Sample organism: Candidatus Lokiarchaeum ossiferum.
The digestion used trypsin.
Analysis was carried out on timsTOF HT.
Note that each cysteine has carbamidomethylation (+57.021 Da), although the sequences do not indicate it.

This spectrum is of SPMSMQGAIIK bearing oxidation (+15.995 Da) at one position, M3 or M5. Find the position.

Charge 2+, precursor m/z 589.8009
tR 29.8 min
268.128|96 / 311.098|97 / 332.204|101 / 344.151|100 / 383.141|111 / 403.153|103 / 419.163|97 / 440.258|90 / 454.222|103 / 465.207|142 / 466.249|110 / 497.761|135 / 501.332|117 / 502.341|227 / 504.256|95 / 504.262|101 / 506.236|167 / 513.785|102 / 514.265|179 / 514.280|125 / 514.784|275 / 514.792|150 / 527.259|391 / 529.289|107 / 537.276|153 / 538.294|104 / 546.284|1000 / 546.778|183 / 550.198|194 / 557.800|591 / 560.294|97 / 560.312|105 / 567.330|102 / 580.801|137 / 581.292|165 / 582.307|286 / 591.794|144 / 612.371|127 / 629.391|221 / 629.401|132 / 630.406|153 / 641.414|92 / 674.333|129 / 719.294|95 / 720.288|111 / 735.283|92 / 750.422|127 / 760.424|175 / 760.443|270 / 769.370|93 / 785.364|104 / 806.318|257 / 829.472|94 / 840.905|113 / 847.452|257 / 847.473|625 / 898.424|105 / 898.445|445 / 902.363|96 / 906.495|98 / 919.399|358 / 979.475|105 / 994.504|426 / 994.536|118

Agreement with b4 at 419.163, y7 at 760.443 and y8 at 847.473 is found for M3 but not for M5. The site is M3: SPM[Oxidation]SMQGAIIK.

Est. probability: 99%
Peaks accounted for: 501.33 y5 | 629.40 y6 | 760.44 y7 | 847.47 y8 | 994.50 y9 | 497.76 y9++ | 546.28 y10++ | 419.16 b4 | 550.20 b5 | 735.28 b7 | 806.32 b8 | 919.40 b9 | 612.37 y6-NH3 | 829.47 y8-H2O | 537.28 y10-H2O++ | 268.13 b3-CH4SO | 902.36 b9-NH3 | 557.80 parent-CH4SO++ | 580.80 parent-H2O++ | 581.29 parent-NH3++